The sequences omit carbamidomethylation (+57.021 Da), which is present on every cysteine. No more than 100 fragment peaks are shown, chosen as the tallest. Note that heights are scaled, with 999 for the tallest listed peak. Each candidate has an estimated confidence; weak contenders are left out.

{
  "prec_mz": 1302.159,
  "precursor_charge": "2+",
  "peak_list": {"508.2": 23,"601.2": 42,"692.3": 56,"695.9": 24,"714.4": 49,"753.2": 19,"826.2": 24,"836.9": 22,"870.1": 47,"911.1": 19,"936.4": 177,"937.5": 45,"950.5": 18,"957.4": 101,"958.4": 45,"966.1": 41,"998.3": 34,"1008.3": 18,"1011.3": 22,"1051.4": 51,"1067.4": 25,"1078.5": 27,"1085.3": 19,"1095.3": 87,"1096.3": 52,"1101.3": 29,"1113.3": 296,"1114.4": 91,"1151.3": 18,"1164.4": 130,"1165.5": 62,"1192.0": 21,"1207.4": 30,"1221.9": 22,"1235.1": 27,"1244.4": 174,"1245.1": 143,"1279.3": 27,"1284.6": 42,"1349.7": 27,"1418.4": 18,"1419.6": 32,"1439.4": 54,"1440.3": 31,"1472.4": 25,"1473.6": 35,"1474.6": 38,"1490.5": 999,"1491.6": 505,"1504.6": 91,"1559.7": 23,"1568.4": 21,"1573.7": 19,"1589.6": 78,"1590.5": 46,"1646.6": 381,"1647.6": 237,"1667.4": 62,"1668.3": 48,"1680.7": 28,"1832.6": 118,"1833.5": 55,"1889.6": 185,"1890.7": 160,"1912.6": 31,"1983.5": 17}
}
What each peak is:
mz,ion
508.2,y4
692.3,y6 +AL
936.4,y8 +MI
1051.4,y9 +D
1164.4,y10 +I
1279.3,y11 +D
1490.5,y13 +PN
1589.6,y14 +V
1646.6,y15 +G
1832.6,y16 +W
1889.6,y17 +G
1244.4,y22 2+
601.2,b5
714.4,b6 +L
957.4,b8 +GW
1113.3,b10 +GV
1439.4,b13 +PND
1667.4,b15 +ID
1473.6,y13-NH3
753.2,b7-H2O
1095.3,b10-H2O
937.5,y8 iso1
958.4,b8 iso1
1114.4,b10 iso1
1165.5,y10 iso1
1440.3,b13 iso1
1474.6,y13-NH3 iso1
1491.6,y13 iso1
1590.5,y14 iso1
1647.6,y15 iso1
1668.3,b15 iso1
1833.5,y16 iso1
1890.7,y17 iso1
Candidate peptides:
  DKEDILGWGVPNDIDMIALSFVR (confidence 99%)
Formula: C117H183N29O36S
Monoisotopic mass: 2602.3101 Da
Share of listed intensity explained: 81%
Backbone bonds with an ion: 13 of 22
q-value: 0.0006
Species: Oryza sativa
Residues the ladder does not order: K2-I5, P11-N12, M16-I17, A18-L19, S20-R23

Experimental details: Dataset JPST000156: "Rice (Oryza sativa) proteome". The sample under study is from Oryza sativa. Conditions of this sample: material: undifferentiated cultured cells; extract: tryptic digest. Proteolysis was carried out with trypsin. Acquired on LTQ Orbitrap. MS2 resolution: low (0.5 m/z tolerance).